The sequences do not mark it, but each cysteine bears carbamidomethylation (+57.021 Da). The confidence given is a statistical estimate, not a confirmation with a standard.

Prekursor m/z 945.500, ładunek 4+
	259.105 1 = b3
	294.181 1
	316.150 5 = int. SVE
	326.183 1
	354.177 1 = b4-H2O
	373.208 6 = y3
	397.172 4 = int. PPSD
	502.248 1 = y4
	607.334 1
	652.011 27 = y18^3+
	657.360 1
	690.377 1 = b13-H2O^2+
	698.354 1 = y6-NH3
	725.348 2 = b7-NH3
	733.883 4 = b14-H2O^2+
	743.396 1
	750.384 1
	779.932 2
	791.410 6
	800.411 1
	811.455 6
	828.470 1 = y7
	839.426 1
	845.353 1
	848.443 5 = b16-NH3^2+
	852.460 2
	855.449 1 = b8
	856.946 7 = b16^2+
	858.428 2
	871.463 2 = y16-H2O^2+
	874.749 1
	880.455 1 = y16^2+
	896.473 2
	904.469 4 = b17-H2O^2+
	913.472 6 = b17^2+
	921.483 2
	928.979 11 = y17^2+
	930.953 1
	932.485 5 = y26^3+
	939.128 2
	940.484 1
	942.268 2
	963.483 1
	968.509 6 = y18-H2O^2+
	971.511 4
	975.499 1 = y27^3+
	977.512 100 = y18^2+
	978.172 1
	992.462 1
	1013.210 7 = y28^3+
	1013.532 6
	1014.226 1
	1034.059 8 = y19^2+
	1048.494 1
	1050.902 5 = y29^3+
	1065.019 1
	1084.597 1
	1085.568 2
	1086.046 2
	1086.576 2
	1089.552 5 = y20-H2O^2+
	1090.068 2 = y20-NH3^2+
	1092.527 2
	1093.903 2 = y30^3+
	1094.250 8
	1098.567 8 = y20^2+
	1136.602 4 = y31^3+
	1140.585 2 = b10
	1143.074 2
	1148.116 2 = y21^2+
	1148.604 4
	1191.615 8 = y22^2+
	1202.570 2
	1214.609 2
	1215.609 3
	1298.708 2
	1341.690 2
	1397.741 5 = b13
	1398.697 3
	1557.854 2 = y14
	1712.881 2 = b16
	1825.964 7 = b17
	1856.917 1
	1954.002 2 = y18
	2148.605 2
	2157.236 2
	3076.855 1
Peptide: GNSLQEILERTGVSVEIPPSDSISETVILRGEPEK, confident, 99%
Calculated mass: 3777.9636 Da; Explained intensity: 74%; Bond coverage: 19 of 34; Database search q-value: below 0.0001; From protein: Vigilin (Hdlbp, Q8VDJ3); Position in protein: 315-349; Neutral mass: 3777.971 Da; Order not fixed by the main ion series: G1-S3, T11-V13, S20-D21, S22-I28, L29-G31, P33-K35

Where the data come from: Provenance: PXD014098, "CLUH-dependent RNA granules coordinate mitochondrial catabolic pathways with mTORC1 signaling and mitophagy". Sample organism: Mus musculus. Proteins extracted in 4% SDS, acetone precipitated, reduced/alkylated, LysC/trypsin digested, SDB-RPS StageTip desalted; Easy nLC 1000 with 50 cm C18 column, 240 min gradient, Q Exactive Plus DDA top10 HCD; MaxQuant LFQ. Recorded for this sample: material: primary hepatocytes; genotype: liver-specific Cluh knockout. Protein digestion was performed with trypsin. Peptides were fragmented with HCD.